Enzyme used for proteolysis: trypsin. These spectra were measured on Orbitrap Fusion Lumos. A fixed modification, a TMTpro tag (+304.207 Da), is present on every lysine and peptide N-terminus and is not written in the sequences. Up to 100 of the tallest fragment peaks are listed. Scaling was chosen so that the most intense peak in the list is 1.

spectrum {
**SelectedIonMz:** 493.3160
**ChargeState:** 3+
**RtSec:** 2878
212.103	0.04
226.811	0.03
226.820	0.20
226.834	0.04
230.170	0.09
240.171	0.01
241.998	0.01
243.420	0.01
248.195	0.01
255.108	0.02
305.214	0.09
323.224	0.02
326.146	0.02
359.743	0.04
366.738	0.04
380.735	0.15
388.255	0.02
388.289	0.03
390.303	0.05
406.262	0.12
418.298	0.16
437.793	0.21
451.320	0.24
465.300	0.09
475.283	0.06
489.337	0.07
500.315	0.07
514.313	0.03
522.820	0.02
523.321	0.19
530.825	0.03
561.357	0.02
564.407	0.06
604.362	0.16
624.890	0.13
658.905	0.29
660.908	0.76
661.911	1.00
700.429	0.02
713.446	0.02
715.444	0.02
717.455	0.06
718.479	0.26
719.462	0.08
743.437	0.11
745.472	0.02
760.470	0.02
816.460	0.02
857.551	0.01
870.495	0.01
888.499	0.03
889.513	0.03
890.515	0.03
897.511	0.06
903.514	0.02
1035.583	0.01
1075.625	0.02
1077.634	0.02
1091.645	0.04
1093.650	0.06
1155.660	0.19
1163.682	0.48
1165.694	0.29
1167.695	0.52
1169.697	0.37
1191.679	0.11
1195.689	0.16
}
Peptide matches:
1. LADRPGIK: 99%
Elemental formula: C54[13C]14H118N14[15N]4O17; Monoisotopic mass: 1476.9273 Da; Precursor error: -0.8 ppm; Cleavages seen: 6 of 7; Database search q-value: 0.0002; Order not fixed by the main ion series: P5-G6
Assigned peaks:
y1 +K 451.320
y2 +I 564.407
y4 +PG 718.479
y4^2 359.743
y5^2 +R 437.793
y7^2 +AD 530.825
b1 +L 418.298
b2 +A 489.337
b3 +D 604.362
b4 +R 760.470
b4^2 380.735
b7^2 +PGI 514.313
y5-NH3 857.551
b4-NH3 743.437
b6-NH3 897.511
a1 390.303
whole tag 305.214